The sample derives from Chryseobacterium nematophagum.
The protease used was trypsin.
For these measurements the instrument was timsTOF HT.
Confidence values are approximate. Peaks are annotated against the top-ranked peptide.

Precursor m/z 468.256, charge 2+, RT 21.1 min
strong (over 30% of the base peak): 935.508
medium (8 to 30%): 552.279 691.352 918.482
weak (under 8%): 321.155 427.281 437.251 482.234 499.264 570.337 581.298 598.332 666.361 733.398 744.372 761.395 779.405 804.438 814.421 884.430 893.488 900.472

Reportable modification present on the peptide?
No, there is none to report.

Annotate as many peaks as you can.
[(321.155, "y2-NH3"), (437.251, "y3"), (482.234, "b4-NH3"), (499.264, "b4"), (552.279, "y4"), (570.337, "a5"), (598.332, "b5"), (691.352, "y5-NH3"), (733.398, "a6"), (744.372, "b6-NH3"), (761.395, "b6"), (804.438, "y6-NH3"), (935.508, "precursor")]

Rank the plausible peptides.
  NIRDVYR (very high, 99%)

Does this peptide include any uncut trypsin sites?
Total missed: 1 (after R3).

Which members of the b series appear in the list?
b4, b5 and b6.